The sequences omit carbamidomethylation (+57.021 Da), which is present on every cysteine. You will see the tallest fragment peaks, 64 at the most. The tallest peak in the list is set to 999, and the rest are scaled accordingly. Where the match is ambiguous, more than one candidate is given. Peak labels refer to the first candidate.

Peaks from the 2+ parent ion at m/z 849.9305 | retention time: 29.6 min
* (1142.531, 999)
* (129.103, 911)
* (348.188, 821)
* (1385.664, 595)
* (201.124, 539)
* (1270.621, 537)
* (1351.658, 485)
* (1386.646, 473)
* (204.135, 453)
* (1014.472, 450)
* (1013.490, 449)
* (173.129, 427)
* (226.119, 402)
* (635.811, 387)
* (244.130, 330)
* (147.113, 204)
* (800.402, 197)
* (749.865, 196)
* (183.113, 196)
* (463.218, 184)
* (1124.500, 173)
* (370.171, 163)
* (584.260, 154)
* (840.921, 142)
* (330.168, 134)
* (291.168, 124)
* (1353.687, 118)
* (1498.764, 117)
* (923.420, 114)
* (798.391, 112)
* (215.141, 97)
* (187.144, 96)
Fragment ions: y1 +K = 147.11; y2 +G = 204.14; y3 +S = 291.17; y4 +G = 348.19; y6 +VD[+21.9819] = 584.26; y8 +TI = 798.39; y10 +NT = 1013.49; y11 +E = 1142.53; y12 +K = 1270.62; y12^2 = 635.81; y13 +D = 1385.66; y14 +I = 1498.76; y14^2 = 749.87; b2 +VT = 201.12; b7 = 800.40; b12 = 1351.66; y1-18 = 129.10; y11-18 = 1124.50; b2-18 = 183.11; a2 = 173.13; p-18^2 = 840.92; int TI-28 = 187.14; int TI = 215.14; int DK = 244.13; int TID = 330.17
Best candidate: VTIDKENTTIVDGSGK with a sodium ion in place of a proton (+21.982 Da) (unlocalised) (90%)

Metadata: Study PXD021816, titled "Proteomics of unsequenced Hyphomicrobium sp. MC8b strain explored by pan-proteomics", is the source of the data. Derived from Hyphomicrobium sp. MC8b. Experimental condition: strain: MC8b; material: cells; medium: mineral minimal medium; time: exponential phase; genome: PRJEB40967. The peptides result from digestion with trypsin. Run on Q Exactive HF.